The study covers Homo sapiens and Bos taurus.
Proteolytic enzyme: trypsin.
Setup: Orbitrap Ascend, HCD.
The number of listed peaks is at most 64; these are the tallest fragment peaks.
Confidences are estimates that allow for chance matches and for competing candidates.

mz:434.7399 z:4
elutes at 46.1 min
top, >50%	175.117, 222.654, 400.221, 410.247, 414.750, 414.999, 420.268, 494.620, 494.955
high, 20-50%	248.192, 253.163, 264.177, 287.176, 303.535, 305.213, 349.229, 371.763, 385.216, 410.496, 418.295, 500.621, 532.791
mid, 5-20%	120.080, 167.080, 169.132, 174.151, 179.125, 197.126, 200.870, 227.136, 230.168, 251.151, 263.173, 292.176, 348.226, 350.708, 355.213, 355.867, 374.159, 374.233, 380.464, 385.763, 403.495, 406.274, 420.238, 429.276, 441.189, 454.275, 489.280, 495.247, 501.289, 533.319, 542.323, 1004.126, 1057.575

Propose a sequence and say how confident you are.
[+304.2071]-LRPVS[+79.9663]PEEIRR (0.99)

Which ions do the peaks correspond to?
175.12 (y1+) | 222.65 (y3++) | 287.18 (y4++) | 305.21 (whole tag) | 385.76 (b4++) | 400.22 (y6++) | 410.25 (parent-H3PO4++++) | 410.50 (parent-H3PO4++++ iso1) | 418.30 (b1+) | 420.27 (b5-H3PO4++) | 532.79 (y9-H3PO4++) | 533.32 (b7-H3PO4++)

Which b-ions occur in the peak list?
b1 and b4.